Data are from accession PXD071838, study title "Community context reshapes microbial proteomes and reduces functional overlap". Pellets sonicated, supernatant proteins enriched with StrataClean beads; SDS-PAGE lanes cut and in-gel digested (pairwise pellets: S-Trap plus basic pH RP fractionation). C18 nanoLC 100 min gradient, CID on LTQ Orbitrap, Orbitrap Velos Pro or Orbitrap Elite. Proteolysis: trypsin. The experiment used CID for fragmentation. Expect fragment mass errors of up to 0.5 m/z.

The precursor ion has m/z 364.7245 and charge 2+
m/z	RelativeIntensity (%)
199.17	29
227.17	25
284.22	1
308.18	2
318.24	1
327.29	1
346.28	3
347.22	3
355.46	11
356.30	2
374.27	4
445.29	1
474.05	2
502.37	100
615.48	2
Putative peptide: LIGAAQR
Certainty: very high
Calculated mass: 727.4341 Da
Error: +0.5 ppm
Bonds covered: 4 of 6
Residues the ladder does not order: A5-R7
Marked peaks: [(502.37, "y(5)"), (199.17, "a(2)"), (227.17, "b(2)"), (374.27, "y(3)"), (308.18, "y(6)²⁺"), (284.22, "b(3)")]